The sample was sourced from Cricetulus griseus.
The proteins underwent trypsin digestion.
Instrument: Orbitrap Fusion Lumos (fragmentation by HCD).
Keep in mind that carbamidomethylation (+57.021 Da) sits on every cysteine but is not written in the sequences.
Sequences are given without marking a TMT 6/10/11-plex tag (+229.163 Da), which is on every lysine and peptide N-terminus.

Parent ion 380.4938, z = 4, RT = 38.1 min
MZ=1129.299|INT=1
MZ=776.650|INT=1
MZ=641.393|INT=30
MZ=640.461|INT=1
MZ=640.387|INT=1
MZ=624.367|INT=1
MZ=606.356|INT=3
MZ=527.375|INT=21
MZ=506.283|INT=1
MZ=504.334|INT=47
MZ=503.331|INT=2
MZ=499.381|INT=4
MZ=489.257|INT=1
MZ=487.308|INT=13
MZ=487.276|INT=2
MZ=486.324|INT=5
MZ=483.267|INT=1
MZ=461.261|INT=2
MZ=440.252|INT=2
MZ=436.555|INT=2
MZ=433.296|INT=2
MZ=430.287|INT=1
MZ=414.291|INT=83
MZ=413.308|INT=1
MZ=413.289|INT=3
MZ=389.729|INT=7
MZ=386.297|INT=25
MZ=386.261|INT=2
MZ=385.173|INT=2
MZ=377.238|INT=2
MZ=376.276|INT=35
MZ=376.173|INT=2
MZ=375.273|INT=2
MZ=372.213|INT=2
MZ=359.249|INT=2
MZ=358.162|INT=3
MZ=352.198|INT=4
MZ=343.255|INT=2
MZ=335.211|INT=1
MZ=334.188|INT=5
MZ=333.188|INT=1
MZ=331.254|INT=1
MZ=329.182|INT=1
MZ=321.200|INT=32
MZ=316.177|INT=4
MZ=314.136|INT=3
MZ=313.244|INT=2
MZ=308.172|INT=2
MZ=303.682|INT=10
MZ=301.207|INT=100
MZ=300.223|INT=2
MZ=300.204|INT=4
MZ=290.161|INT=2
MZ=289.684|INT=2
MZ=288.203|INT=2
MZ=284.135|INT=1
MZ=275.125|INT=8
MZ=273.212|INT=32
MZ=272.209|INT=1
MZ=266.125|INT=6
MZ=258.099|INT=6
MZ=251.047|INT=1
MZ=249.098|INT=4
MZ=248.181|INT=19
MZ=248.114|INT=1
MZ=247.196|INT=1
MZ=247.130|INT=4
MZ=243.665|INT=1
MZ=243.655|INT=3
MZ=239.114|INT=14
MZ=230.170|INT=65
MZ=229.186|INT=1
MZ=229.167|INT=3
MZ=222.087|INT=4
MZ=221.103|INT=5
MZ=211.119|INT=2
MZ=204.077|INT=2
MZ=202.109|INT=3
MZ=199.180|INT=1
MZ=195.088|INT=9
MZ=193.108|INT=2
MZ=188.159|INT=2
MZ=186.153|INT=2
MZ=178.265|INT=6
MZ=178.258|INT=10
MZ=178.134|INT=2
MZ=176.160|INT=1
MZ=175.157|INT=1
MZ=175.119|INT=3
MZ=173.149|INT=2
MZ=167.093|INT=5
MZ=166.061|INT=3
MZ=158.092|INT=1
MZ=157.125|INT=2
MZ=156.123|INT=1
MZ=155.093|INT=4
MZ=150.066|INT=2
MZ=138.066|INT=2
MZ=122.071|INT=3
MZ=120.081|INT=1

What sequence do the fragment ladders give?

The precursor has m/z 380.4938 and charge 4+, which gives a neutral mass of 1517.946 Da.

From a start of water plus a proton (19.018), the y ions read from the C-terminal end:
y1 376.276: +357.258 = K(+229.16)
y2 504.334: +128.058 = Q
y3 641.393: +137.059 = H
End of the y ladder to MH+: 877.56 = an unassigned stretch

b series | from N-terminus | start H+ (1.007):
b1 301.207: +300.200 = A with the terminal +229.16
b2 414.291: +113.084 = L/I
b3 527.375: +113.084 = L/I
b4 640.461: +113.086 = L/I

Across the two ladders, b 640.461 to the complement of y 641.393: 238.11 = tentatively H + T, order unknown

Reading, N- to C-terminus: ALLL[238.11]HQK (unresolved stretches are given as masses). I and L are not distinguished.

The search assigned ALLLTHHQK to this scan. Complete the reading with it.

238.11: TH, 238.107 by calculation
Peptide mass: 1517.945 Da (calculated).

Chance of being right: 0.99
Matched peaks:
211.119 internal TH-28
221.103 internal TH-18
230.170 whole tag
239.114 internal TH
247.130 internal HH-28
266.125 internal HQ
273.212 a_1
275.125 internal HH
301.207 b_1
321.200 y_3^2
334.188 internal LTH-18
352.198 internal LTH
358.162 internal THH-18
359.249 y_1-17
376.173 internal THH
376.276 y_1
386.297 a_2
389.729 y_4^2
414.291 b_2
440.252 y_5^2
486.324 y_2-18
487.308 y_2-17
489.257 internal LTHH
499.381 a_3
504.334 y_2
527.375 b_3
624.367 y_3-17
640.461 b_4
641.393 y_3